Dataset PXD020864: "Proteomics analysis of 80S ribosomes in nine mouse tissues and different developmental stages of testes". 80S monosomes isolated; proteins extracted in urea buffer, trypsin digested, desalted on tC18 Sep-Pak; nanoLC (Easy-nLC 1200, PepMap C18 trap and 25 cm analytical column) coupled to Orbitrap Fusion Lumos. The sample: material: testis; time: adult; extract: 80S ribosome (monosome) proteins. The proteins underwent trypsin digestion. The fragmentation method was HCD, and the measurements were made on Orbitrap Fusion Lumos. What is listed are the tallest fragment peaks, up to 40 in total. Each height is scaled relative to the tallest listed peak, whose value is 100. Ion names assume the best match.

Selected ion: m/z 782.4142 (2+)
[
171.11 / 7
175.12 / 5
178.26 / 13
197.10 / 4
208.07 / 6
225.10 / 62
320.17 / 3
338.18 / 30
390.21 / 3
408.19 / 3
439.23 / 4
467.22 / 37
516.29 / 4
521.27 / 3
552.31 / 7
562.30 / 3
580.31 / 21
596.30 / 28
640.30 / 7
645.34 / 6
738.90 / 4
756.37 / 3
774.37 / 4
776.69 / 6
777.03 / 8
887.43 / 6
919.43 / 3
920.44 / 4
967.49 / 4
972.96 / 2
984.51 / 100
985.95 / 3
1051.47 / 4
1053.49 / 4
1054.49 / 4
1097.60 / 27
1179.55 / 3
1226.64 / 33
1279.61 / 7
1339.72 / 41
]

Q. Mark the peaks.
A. 175.12 is y1 +R, 516.29 is y4 +NLN, 645.34 is y5 +E, 774.37 is y6 +E, 984.51 is y8 +PL, 1097.60 is y9 +L, 1226.64 is y10 +E, 1339.72 is y11 +L, 738.90 is y12^2+ +H, 225.10 is b2 +SH, 338.18 is b3 +L, 467.22 is b4 +E, 580.31 is b5 +L, 967.49 is y8-17, 320.17 is b3-18, 562.30 is b5-18, 197.10 is a2, 439.23 is a4, 552.31 is a5

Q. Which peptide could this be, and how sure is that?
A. SHLELPLEENLNR
Estimated confidence: fairly confident, 90%
Other candidates: none in contention

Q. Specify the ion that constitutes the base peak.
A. The signal at m/z 984.51 corresponds to y8, namely the last 8 residues (PLEENLNR), charge 1+.